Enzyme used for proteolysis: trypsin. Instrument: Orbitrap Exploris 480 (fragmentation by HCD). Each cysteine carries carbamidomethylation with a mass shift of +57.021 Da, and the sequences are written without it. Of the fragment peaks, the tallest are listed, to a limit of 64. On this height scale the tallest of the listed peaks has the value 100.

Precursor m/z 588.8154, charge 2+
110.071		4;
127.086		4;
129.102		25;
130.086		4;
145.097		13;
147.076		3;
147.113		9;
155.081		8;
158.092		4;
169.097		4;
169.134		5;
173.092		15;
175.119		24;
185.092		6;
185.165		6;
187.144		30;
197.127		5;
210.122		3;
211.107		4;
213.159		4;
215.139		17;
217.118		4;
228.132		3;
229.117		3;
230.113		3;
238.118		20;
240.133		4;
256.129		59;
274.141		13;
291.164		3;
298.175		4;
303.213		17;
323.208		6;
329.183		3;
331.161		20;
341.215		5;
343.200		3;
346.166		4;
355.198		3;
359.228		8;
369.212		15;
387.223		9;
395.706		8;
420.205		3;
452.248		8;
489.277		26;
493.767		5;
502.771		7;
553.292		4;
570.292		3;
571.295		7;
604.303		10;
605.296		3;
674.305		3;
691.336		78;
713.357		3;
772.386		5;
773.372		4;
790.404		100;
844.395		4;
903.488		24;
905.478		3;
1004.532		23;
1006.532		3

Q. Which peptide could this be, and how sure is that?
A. ATTIVSDGEKR 99%

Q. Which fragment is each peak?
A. 145.097 [a2], 155.081 [b2-H2O], 158.092 [y1-NH3], 173.092 [b2], 175.119 [y1], 185.165 [int. IV-CO], 187.144 [int. TI-CO], 197.127 [int. TI-H2O], 213.159 [int. IV], 215.139 [int. TI], 256.129 [b3-H2O], 274.141 [b3], 303.213 [y2], 359.228 [a4], 369.212 [b4-H2O], 387.223 [b4], 395.706 [y7^2+], 452.248 [y8^2+], 489.277 [y4], 493.767 [y9-H2O^2+], 502.771 [y9^2+], 553.292 [y10^2+], 604.303 [y5], 674.305 [y6-NH3], 691.336 [y6], 772.386 [y7-H2O], 773.372 [y7-NH3], 790.404 [y7], 903.488 [y8], 1004.532 [y9]

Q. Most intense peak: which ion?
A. The ion y7 gives the peak at m/z 790.404; it corresponds to the last 7 residues (VSDGEKR), charge 1+.

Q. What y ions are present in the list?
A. y1, y2, y4, y5, y6, y7, y8, y9 and y10.